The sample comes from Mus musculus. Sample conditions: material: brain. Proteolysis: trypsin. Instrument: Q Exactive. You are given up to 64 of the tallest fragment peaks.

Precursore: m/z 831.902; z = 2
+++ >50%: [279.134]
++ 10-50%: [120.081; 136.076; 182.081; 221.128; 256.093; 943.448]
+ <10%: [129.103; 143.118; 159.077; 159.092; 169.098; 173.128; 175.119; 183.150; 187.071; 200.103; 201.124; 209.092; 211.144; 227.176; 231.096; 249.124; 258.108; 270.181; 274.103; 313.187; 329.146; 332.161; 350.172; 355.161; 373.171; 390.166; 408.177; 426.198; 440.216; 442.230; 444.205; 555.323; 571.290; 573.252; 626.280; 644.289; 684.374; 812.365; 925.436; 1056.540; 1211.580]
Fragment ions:
m/z 136.076: imm(Y)
m/z 159.077: a2
m/z 159.092: imm(W)
m/z 182.081: y1
m/z 187.071: b2
m/z 200.103: AQ internal
m/z 227.176: LI internal
m/z 256.093: b3-H2O
m/z 258.108: QE internal
m/z 274.103: b3
m/z 279.134: y2
m/z 313.187: IAQ internal
m/z 329.146: AQE internal
m/z 355.161: b4-H2O
m/z 373.171: b4
m/z 390.166: y3-H2O
m/z 408.177: y3
m/z 426.198: b5-H2O
m/z 442.230: IAQE internal
m/z 444.205: b5
m/z 573.252: b6
m/z 626.280: b7-H2O
m/z 644.289: b7
m/z 812.365: b8-H2O
m/z 925.436: b9-H2O
m/z 943.448: b9
m/z 1056.540: b10
First choice: DASVAEAWLIAQEPY
ID confidence: 99%
Modifications: none
Molecular formula: C76H111N17O25
Calculated monoisotopic mass: 1661.7937 Da
Intensity explained: 72%
Bond coverage: 11 of 14
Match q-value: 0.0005
Protein: Spectrin beta chain, erythrocytic (Sptb, P15508)
Taxon: Mus musculus
Residues the ladder does not order: D1-A2, W8-L9, A11-Q12